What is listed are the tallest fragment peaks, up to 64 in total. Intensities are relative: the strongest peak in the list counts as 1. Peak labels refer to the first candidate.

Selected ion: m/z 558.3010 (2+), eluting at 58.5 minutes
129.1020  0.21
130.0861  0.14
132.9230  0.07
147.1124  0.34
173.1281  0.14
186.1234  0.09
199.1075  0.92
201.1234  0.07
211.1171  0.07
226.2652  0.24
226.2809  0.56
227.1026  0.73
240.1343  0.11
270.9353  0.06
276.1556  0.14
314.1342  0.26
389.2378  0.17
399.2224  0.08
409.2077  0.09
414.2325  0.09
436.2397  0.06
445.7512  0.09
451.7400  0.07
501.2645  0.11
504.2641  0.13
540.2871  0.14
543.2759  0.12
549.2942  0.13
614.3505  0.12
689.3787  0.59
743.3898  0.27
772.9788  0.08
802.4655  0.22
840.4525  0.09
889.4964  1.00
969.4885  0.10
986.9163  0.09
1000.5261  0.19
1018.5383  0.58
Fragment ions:
y1+ +K	147.1124
y2+ +E	276.1556
y3+ +I	389.2378
y4+ +D	504.2641
y6+ +GK	689.3787
y7+ +I	802.4655
y8+ +S	889.4964
y9+ +E	1018.5383
b2+ +PE	227.1026
b3+ +S	314.1342
b8+	840.4525
b9+ +E	969.4885
y1-H2O+	129.1020
y1-NH3+	130.0861
y5-H2O+	614.3505
y9-H2O+	1000.5261
y9-NH3++	501.2645
b4-H2O+	409.2077
a2+	199.1075
precursor-H2O++	549.2942
internal SI-CO	173.1281
internal GK	186.1234
internal SI	201.1234
internal IGKD	414.2325
Peptide matches:
* PESIGKDIEK (99%)
PTMs: none
Elemental formula: C48H82N12O18
Monoisotopic mass: 1114.5870 Da
Matched intensity: 76%
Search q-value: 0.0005
Neutral mass: 1114.587 Da
Cleavage: one end was not made by the enzyme
Order not shown by the fragments: G5-K6

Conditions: The study's record names Synechocystis sp. PCC 6803 and Chlamydomonas reinhardtii. Recorded for this sample: extract: co-immunoprecipitation eluate, in-gel trypsin digest. Digestion was done with trypsin. Method used for fragmentation: HCD.